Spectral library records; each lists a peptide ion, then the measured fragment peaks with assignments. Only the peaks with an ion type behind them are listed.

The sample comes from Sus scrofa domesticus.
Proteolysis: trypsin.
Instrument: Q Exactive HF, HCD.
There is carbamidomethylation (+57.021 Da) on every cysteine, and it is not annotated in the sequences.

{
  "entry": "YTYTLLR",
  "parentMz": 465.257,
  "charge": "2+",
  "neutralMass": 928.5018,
  "mz": [136.0756,665.3967,237.1227,175.1194,502.3306,766.4416,401.2839,215.1376,265.1145],
  "y": [100,59,38,32,23,22,13,9,8],
  "annotation": ["Imm-Y","y5","a2","y1","y4","y6","y3","int(TL)","b2"]
}
Confidence in the match: 0.98

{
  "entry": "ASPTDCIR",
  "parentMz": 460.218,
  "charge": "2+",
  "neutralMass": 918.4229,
  "mz": [664.3069,175.1189,381.1828,563.2596,761.3592,448.2346,131.0812,171.1125,159.0761,158.0917,646.2991,199.1068],
  "y": [100,56,56,48,42,25,21,21,13,10,7,7],
  "annotation": ["y5","y1","y6²⁺","y4","y6","y3","a2","int(PT-CO)","b2","y1-NH3","y5-H2O","int(PT)"]
}
Confidence in the match: 0.99

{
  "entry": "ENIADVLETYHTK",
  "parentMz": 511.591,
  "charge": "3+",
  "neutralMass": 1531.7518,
  "mz": [110.0715,778.3764,129.1022,891.4532,102.0550,226.0815,649.3259,385.2164,136.0758,147.1127,367.2065,244.0919,548.2834,286.1385,760.3669,339.1682,130.0862],
  "y": [100,67,60,46,39,35,31,28,26,23,20,17,17,15,15,15,14],
  "annotation": ["Imm-H","y6","y1-H2O","y7","a1","b2-H2O","y5","y3","Imm-Y","y1","y3-H2O","b2","y4","int(ADV)","y6-H2O","b3-H2O","y1-NH3"]
}
Confidence in the match: 0.99